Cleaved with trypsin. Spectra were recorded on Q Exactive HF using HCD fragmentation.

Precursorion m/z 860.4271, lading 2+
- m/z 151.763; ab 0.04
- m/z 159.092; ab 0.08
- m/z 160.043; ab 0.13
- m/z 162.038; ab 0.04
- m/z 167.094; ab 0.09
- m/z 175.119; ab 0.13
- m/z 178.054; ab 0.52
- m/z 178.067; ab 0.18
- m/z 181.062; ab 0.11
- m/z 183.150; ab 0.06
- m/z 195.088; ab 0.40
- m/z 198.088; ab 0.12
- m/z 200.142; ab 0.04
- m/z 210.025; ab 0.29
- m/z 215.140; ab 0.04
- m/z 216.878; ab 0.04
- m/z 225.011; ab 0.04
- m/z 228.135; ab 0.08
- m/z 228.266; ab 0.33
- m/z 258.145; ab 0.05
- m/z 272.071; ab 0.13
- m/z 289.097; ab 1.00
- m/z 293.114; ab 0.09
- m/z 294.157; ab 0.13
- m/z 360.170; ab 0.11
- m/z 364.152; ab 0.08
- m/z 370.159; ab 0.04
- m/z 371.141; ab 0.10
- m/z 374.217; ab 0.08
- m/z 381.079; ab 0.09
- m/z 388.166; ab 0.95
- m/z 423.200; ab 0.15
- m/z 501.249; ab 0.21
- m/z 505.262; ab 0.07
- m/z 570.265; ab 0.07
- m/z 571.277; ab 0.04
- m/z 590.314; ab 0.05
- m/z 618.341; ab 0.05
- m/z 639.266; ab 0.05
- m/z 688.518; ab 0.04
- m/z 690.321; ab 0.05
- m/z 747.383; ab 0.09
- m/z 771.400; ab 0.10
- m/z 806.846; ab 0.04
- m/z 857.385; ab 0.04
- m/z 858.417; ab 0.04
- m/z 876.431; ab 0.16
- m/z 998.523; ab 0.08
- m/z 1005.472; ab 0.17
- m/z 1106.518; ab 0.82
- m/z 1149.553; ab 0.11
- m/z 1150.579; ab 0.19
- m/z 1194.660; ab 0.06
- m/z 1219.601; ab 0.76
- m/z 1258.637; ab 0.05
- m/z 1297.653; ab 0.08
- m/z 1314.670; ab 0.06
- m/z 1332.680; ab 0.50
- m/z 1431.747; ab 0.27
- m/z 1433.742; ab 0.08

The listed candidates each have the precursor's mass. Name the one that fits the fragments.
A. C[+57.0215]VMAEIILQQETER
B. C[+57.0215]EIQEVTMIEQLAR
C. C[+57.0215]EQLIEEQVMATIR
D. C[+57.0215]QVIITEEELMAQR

Candidate D, C[+57.0215]QVIITEEELMAQR. Counting the matched b and y ions gives 1 for A, 1 for B, 1 for C and 14 for D.

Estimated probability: 99%
Fragment assignments: y1 (175.119); internal QV-CO (200.142); internal IT (215.140); internal QV (228.135); b2-NH3 (272.071); b2 (289.097); a3 (360.170); b3-H2O (370.159); b3-NH3 (371.141); y3 (374.217); b3 (388.166); b4 (501.249); y4 (505.262); y5 (618.341); y6 (747.383); y13-H2O++ (771.400); y7-H2O (858.417); y7 (876.431); y8 (1005.472); y9 (1106.518); y10 (1219.601); y11-H2O (1314.670); y11 (1332.680); y12 (1431.747)